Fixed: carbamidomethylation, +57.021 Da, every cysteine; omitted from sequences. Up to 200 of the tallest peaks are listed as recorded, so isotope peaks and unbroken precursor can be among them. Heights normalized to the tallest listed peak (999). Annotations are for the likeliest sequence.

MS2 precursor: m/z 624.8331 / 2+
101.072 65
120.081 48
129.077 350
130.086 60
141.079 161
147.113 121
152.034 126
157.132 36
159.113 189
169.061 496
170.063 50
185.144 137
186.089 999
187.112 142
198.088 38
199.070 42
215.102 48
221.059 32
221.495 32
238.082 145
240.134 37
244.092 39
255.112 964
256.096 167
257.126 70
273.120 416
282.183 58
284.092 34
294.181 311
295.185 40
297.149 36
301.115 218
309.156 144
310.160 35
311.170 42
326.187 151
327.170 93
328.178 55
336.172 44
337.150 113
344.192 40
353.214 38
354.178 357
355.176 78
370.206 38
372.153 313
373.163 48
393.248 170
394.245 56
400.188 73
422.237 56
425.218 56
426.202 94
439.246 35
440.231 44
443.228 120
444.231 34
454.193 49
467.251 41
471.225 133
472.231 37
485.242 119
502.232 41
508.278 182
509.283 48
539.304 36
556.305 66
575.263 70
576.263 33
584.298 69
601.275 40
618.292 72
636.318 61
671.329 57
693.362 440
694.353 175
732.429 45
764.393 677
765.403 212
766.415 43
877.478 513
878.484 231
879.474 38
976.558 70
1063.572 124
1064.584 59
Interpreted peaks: y1 +K (147.113), y2 +F (294.181), y3 +V (393.248), y4 +D (508.278), y6 +GQ (693.362), y7 +A (764.393), y8 +I (877.478), y8++ (439.246), y9 +V (976.558), y10 +S (1063.572), b2 +GQ (186.089), b3 +S (273.120), b6 +VIA (556.305), y1-NH3 (130.086), b2-NH3 (169.061), b3-H2O (255.112), b3-NH3 (256.096), b4-H2O (354.178), internal DV (215.102), internal QD (244.092), internal AGQ (257.126), internal GQD (301.115), internal AGQD (372.153), imm. Q (101.072), imm. F (120.081), b2-NH3 isotope (170.063), y2 isotope (295.185), y4 isotope (509.283), y7 isotope (765.403), y8 isotope (878.484), y10 isotope (1064.584)
Suggested sequence: GQSVIAGQDVFK
Certainty: 0.99
Close rivals: none in contention
Molecular formula: C55H89N15O18; Calculated mass: 1247.6510 Da; Mass error: +0.5 ppm; Intensity explained: 64%; Cleavages seen: 9 of 11; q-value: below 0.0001; Taxon: Streptococcus pneumoniae; Observed mass: 1247.652 Da; Order taken from the database: G1-Q2, G7-Q8

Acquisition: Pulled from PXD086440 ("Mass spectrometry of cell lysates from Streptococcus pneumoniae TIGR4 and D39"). The study's record names Streptococcus pneumoniae TIGR4 and Streptococcus pneumoniae D39. Sample details: strain: D39; genotype: wild type; material: cell lysate; extract: size-exclusion fractions 4-5, >10 kDa, SDS-PAGE band. Enzyme: trypsin. Acquisition was done on Q Exactive HF.